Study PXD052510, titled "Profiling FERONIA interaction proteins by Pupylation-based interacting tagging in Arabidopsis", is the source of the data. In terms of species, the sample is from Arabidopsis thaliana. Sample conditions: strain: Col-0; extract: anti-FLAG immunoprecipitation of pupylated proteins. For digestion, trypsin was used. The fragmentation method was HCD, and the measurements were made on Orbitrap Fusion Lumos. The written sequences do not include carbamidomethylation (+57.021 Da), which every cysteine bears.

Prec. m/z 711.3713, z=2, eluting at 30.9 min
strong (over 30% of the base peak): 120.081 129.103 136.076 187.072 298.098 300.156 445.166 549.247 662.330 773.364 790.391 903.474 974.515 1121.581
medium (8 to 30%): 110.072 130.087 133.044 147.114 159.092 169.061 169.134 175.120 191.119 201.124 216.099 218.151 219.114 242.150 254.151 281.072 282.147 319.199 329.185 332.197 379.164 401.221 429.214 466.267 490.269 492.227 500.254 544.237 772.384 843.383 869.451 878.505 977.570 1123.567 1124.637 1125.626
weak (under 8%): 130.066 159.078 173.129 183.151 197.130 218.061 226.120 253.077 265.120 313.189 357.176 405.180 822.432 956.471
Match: CHFVAIDIFTAK - almost certain
Modified residues: only the fixed ones; Chemical formula: C66H100N16O17S; Precursor mass error: +7.5 ppm; Bond coverage: 8 of 11; Neutral mass: 1420.728 Da; Residues whose order the peaks leave open: C1-H2, A5-D7
Assigned peaks: 110.072 imm(H); 120.081 imm(F); 129.103 y1-18; 130.087 y1-17; 133.044 a1; 147.114 y1; 201.124 y2-17; 218.151 y2; 298.098 b2; 319.199 y3; 445.166 b3; 466.267 y4; 544.237 b4; 843.383 b7; 878.505 y8; 956.471 b8; 977.570 y9; 1124.637 y10
Another precursor seems to contribute: EGIFALQIGCGQK [z=2] - 187.072 b2; 300.156 b3; 332.197 y3; 492.227 y4; 549.247 y5; 662.330 y6; 790.391 y7; 903.474 y8; 974.515 y9; 1121.581 y10